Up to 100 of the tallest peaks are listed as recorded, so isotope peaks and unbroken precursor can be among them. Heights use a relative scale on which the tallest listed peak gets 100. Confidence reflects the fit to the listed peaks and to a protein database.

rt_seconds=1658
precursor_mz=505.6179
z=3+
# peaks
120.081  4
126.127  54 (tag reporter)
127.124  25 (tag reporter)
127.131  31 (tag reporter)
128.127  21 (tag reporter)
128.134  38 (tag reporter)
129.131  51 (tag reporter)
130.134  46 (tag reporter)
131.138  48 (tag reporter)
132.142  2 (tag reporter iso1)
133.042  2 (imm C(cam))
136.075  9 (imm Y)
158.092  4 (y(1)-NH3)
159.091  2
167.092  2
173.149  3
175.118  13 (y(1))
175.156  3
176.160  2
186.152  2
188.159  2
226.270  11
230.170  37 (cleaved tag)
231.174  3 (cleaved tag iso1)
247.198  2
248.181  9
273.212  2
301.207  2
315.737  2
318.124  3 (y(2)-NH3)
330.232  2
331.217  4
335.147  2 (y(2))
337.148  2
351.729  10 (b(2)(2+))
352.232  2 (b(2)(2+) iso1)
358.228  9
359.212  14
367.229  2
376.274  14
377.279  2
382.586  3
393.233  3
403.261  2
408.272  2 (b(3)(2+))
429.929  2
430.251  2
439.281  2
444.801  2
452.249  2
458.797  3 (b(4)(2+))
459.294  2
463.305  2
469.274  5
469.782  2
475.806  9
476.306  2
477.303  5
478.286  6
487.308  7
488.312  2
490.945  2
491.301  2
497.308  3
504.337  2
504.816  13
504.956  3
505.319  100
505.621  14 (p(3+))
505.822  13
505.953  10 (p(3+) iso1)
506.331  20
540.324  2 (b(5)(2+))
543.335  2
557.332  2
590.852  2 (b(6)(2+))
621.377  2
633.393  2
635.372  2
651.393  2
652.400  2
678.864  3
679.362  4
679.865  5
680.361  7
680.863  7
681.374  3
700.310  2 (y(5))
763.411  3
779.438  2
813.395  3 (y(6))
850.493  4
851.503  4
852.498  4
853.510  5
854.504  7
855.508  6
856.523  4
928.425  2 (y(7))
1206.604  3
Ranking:
#1 [TMT6plex]-K[TMT6plex]DLTYTC[Carbamidomethyl]R, very high, 99%
Intensity explained: 52%; Bond coverage: 7 of 7; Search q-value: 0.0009; From protein: Retinoic acid receptor RXR-alpha (RXRA, P19793); Residues: 165-172; Species: Homo sapiens; Precursor neutral mass: 1513.832 Da

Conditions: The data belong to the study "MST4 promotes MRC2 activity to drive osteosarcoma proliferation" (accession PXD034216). Species sampled: Homo sapiens. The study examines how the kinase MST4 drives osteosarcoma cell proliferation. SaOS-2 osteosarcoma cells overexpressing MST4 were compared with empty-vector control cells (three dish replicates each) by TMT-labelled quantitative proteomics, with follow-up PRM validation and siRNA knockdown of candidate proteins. Sample conditions: strain: SaOS-2; material: osteosarcoma cells; tmt mix: MST4 overexpression and empty vector control, three replicates each. Cleaved with trypsin. Fragmentation by HCD; spectra measured on Orbitrap Fusion.